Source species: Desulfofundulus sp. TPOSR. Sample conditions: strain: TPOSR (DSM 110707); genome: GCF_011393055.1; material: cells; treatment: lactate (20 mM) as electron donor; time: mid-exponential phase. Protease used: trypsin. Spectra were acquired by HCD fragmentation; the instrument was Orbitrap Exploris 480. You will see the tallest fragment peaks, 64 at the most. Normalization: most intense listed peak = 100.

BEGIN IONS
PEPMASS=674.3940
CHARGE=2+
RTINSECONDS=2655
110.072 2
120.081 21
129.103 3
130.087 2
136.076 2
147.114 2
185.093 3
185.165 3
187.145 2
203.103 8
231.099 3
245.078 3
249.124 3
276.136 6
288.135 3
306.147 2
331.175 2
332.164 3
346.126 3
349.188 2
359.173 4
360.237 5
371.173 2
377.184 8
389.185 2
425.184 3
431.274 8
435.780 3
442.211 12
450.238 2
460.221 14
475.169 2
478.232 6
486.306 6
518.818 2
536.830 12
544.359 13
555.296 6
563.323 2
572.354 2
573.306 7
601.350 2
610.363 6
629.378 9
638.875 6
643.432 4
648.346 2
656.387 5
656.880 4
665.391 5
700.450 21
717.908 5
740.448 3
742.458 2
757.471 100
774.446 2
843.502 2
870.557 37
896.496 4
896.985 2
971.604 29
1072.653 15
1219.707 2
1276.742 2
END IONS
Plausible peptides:
  AGFTTIGGVLAGRK, 0.99
PTMs: none
Formula: C60H102N18O17
Monoisotopic mass: 1346.7670 Da
Precursor error: +4.8 ppm
Bond coverage: 12 of 13
Protein match: Ferredoxin oxidoreductase (GFC01_08280, A0A6N7IS17)
Cleavage: one end was not made by the enzyme
Order not shown by the fragments: G12-R13
Marked peaks: 120.081 [F immonium], 129.103 [y1-H2O], 130.087 [y1-NH3], 147.114 [y1], 185.093 [int(TT-H2O)], 203.103 [int(TT)], 249.124 [int(FT)], 276.136 [b3], 288.135 [int(GFT-H2O)], 306.147 [int(GFT)], 349.188 [a4], 359.173 [b4-H2O], 360.237 [y3], 377.184 [b4], 431.274 [y4], 435.780 [y9²⁺], 450.238 [a5], 460.221 [b5-H2O], 478.232 [b5], 486.306 [y10²⁺], 536.830 [y11²⁺], 544.359 [y5], 573.306 [b6-H2O], 610.363 [y12²⁺], 638.875 [y13²⁺], 643.432 [y6], 665.391 [prec-H2O²⁺], 700.450 [y7], 740.448 [y8-NH3], 757.471 [y8], 870.557 [y9], 971.604 [y10], 1072.653 [y11], 1276.742 [y13]